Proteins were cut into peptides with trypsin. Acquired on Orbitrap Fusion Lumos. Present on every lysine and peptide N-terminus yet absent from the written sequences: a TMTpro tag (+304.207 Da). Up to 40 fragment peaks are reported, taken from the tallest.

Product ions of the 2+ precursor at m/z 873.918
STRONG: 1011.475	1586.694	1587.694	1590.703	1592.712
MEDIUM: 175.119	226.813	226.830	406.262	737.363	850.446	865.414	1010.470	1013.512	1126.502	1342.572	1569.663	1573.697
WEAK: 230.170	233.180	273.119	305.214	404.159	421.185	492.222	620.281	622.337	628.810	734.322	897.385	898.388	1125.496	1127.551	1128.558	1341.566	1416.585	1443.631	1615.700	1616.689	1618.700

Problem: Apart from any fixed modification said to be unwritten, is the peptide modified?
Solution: No, none.

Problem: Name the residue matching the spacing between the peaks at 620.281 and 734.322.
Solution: Here the gap is 114.041, a match for asparagine (N) with its residue mass of 114.043.

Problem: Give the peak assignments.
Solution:
| m/z | ion |
|---|---|
| 175.119 | y1 |
| 421.185 | y3 |
| 492.222 | y4 |
| 620.281 | y5 |
| 734.322 | y6 |
| 897.385 | y7 |
| 1010.470 | y8 |
| 1125.496 | y9 |
| 1341.566 | y11 |
| 406.262 | b1 |
| 622.337 | b3 |
| 737.363 | b4 |
| 850.446 | b5 |
| 1013.512 | b6 |
| 1127.551 | b7 |
| 273.119 | y2-17 |
| 404.159 | y3-17 |
| 305.214 | cleaved tag |

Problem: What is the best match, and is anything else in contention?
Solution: TSEDLYNQAMDR (high)

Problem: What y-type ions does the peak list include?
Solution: y1, y3, y4, y5, y6, y7, y8, y9 and y11.

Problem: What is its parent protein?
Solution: oxoglutarate dehydrogenase (succinyl-transferring) (sucA, Q6MJP2), residues 464 to 475.

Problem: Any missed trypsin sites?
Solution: Missed cleavages: none.